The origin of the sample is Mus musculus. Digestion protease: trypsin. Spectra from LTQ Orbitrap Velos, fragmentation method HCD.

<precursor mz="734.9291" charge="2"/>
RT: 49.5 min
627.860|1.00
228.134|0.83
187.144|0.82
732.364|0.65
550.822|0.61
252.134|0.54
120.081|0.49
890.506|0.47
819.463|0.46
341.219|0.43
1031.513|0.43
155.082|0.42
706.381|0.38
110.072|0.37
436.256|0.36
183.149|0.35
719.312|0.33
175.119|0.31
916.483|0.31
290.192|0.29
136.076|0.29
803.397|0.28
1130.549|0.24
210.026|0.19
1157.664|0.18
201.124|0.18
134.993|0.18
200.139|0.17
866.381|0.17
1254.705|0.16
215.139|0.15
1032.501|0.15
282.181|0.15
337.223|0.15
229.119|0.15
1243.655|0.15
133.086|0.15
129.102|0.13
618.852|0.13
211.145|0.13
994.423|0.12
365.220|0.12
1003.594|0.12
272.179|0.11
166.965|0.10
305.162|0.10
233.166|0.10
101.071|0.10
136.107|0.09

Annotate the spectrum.
y2+	290.192
y6+	706.381
y7+	819.463
y8+	890.506
y9+	1003.594
y10++	550.822
y11+	1157.664
y12+	1254.705
y12++	627.860
b2+	215.139
y1-NH3+	136.107
y2-H2O+	272.179
y12-H2O++	618.852
a2+	187.144
int(PGP)	252.134
int(PLA)	282.181
int(LPGP)	365.220
int(PGPLA)	436.256
imm(H)	110.072

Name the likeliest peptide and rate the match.
TLPGPLALSSLEHK(+6)
Confidence: 99%
Alternatives: none in contention

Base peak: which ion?
Ion: y12++. m/z: 627.860. Corresponds to the last 12 residues (PGPLALSSLEHK), charge 2+.

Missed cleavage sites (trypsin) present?
No missed cleavages.

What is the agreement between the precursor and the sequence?
Since the calculated m/z is 734.9269, the error works out to +3.0 ppm.